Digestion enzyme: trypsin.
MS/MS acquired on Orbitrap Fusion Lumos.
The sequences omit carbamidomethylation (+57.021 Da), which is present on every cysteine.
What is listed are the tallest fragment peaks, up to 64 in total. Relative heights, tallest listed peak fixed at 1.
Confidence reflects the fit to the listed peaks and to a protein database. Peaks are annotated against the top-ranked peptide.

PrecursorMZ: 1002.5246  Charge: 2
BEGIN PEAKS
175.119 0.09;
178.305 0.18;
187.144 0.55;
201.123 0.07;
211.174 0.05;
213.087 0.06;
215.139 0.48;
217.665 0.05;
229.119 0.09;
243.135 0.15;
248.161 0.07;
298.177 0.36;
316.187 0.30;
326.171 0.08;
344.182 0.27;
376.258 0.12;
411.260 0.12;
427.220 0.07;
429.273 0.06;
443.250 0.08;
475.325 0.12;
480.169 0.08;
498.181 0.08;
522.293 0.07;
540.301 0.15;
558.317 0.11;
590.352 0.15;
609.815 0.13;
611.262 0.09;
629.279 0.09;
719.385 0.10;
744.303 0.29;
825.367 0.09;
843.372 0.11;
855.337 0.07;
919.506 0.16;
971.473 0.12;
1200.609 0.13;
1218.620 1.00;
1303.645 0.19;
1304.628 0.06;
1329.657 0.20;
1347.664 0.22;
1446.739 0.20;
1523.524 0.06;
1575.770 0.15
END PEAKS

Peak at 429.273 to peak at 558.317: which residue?
The spacing comes out at 129.044. That corresponds to glutamate (E), residue mass 129.043.

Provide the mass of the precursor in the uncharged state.
Evaluating 2 × (m/z − 1.00728) gives 2003.035 Da.

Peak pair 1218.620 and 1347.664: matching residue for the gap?
Gap of 129.044 observed, consistent with residue mass 129.043 for glutamate (E).

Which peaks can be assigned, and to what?
187.144 [a2], 201.123 [int(SI)], 215.139 [b2], 229.119 [int(EV)], 243.135 [int(LE)], 248.161 [y2], 298.177 [b3-H2O], 316.187 [b3], 326.171 [int(VEP)], 344.182 [int(TLE)], 376.258 [y3], 411.260 [b4-H2O], 429.273 [b4], 443.250 [int(TLEV)], 475.325 [y4], 540.301 [b5-H2O], 558.317 [b5], 590.352 [y5], 609.815 [y11++], 629.279 [int(PSDSIE)], 719.385 [y6], 919.506 [y8], 1200.609 [y11-H2O], 1218.620 [y11], 1329.657 [y12-H2O], 1347.664 [y12], 1446.739 [y13], 1575.770 [y14]

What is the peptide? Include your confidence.
TITLEVEPSDSIEN(+0.98)VKTK
Match probability: 99%

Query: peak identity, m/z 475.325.
You are looking at y4 at m/z 475.325, which corresponds to the last 4 residues (VKTK), charge 1+.

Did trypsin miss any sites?
No cut occurred after K16, so the count is 1.

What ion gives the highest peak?
The peak at m/z 1218.620 comes from y11, that is, the last 11 residues (PSDSIENVKTK), charge 1+.

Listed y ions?
y2, y3, y4, y5, y6, y8, y11, y12, y13 and y14.